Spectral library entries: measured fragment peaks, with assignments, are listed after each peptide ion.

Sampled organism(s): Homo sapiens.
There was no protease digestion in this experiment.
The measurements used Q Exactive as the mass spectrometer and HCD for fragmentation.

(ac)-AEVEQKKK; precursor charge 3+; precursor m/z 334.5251
70.07|48
72.08|67 <imm. V>
74.06|14 <y_1²⁺>
84.05|27 <imm. E-H2O>
84.08|79 <imm. K-NH3>
86.06|80 <a_1>
86.10|64
102.06|54 <imm. E>
104.07|40
110.07|23
114.06|72 <b_1>
116.07|25
122.08|40
129.10|100 <y_1-H2O>
130.09|13 <y_1-NH3>
132.10|14
134.08|45
136.08|12
141.07|18
147.11|19 <y_1>
159.08|23
173.09|17
183.11|19
201.12|34
203.10|28
229.12|13
240.13|15
288.03|13
290.84|23
298.90|27
299.15|18
321.70|15 <y_5-H2O²⁺>
380.24|30 <y_6²⁺>
408.23|32
426.75|20
435.76|81 <y_7-H2O²⁺>
444.76|44 <y_7²⁺>
457.75|12
531.36|12 <y_4>
660.40|22 <y_5>
Posterior probability: 0.99

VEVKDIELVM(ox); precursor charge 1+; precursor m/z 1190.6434
84.08|7 <imm. K-NH3>
113.95|6
129.10|9
131.07|5
132.29|11
147.10|22
149.08|5
203.12|4
228.17|7 <int VK>
229.12|10 <b_2>
265.12|5 <y_2>
328.19|8 <b_3>
358.16|5 <int DIE>
456.28|9 <b_4>
471.25|11 <int DIEL>
486.25|7 <int KDIE>
553.30|5 <b_5-H2O>
570.31|9
571.31|26 <b_5>
585.33|11
599.34|15
656.40|8 <a_6>
684.39|43 <b_6>
698.41|34
783.46|5
795.42|6 <b_7-H2O>
797.47|19
813.43|47 <b_7>
863.46|10 <y_7>
898.53|10 <a_8>
908.51|7 <b_8-H2O>
912.51|8
926.52|63 <b_8>
962.52|12 <y_8>
997.59|13 <a_9>
1007.58|9 <b_9-H2O>
1025.59|100 <b_9>
1054.52|5
1126.64|34 <parent-CH4SO>
1172.63|9 <parent-H2O>
Posterior probability: 0.90

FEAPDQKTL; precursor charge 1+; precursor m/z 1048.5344
73.07|8
84.08|6 <imm. K-NH3>
86.10|6 <imm. L/I>
116.50|7
116.51|9
129.10|13
147.10|34
230.11|9
239.15|12
240.13|13
257.16|14 <int QK>
291.14|5
341.15|39 <int PDQ>
348.15|9 <b_3>
361.24|15 <y_3>
412.18|13 <int APDQ>
452.22|11
469.24|79 <int PDQK>
471.29|9 <y_4-H2O>
472.28|12 <y_4-NH3>
489.30|27 <y_4>
534.27|6
540.28|35
570.28|12 <int PDQKT>
577.26|6
641.32|8
683.37|8 <y_6-H2O>
684.36|6 <y_6-NH3>
688.29|28 <b_6>
701.38|100 <y_6>
772.42|65 <y_7>
816.39|27 <b_7>
881.42|10
899.43|7 <b_8-H2O>
917.44|44 <b_8>
1002.51|9
1005.58|5
1012.52|6
1030.52|22 <parent-H2O>
1069.55|20
Posterior probability: 0.99